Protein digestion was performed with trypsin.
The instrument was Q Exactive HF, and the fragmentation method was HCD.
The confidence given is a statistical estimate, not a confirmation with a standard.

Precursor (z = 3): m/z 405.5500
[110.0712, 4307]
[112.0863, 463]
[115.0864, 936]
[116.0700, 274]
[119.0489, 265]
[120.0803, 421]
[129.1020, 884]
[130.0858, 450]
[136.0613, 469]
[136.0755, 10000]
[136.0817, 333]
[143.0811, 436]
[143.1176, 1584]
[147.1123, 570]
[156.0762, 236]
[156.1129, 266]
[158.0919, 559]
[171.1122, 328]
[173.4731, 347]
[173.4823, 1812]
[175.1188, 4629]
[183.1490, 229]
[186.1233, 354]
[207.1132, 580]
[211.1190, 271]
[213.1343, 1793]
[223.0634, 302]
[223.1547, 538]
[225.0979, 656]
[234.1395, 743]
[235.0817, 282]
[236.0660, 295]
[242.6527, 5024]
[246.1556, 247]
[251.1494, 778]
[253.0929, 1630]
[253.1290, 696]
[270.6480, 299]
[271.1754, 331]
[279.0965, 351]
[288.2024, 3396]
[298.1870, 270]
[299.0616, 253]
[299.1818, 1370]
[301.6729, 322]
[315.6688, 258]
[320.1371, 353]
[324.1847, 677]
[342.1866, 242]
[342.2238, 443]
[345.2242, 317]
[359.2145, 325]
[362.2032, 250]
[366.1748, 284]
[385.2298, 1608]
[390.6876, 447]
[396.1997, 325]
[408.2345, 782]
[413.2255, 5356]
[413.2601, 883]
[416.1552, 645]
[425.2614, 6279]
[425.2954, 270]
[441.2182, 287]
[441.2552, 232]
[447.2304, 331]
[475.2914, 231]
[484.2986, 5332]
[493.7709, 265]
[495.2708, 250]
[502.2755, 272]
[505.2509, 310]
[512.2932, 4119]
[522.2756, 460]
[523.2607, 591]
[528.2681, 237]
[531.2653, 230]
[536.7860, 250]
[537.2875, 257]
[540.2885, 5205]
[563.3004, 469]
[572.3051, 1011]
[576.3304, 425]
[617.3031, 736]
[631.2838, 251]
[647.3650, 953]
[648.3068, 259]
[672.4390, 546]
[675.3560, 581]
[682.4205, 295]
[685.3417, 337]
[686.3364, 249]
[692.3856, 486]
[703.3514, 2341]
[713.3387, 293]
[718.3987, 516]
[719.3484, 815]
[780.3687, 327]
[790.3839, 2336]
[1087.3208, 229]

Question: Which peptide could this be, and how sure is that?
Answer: {"AARNVYDHLR": "99%"}

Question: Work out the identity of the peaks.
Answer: imm(H) at 110.0712; imm(R-NH3) at 112.0863; a2 at 115.0864; imm(Y) at 136.0755; b2 at 143.0811; y1-NH3 at 158.0919; y1 at 175.1188; b4^2 at 207.1132; y3^2 at 213.1343; internal-HL-CO at 223.1547; internal-DH-CO at 225.0979; internal-HL at 251.1494; internal-DH at 253.0929; y4^2 at 270.6480; y2-NH3 at 271.1754; internal-YD at 279.0965; y2 at 288.2024; b3 at 299.1818; internal-ARN at 342.1866; internal-DHL at 366.1748; a4 at 385.2298; b4-NH3 at 396.1997; y3-NH3 at 408.2345; b4 at 413.2255; internal-YDH at 416.1552; y3 at 425.2614; internal-ARNV at 441.2552; a5 at 484.2986; b5-NH3 at 495.2708; b5 at 512.2932; y4-H2O at 522.2756; y4-NH3 at 523.2607; y8-NH3^2 at 528.2681; y8^2 at 536.7860; y8^2 13C at 537.2875; y4 at 540.2885; y9-H2O^2 at 563.3004; y9^2 at 572.3051; a6 at 647.3650; b6 at 675.3560; y5-H2O at 685.3417; y5 at 703.3514; b7 at 790.3839

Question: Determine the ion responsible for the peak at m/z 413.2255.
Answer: The peak at m/z 413.2255 belongs to b4, i.e. the first 4 residues (AARN), charge 1+.

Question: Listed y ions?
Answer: y1, y2, y3, y4, y5, y8 and y9.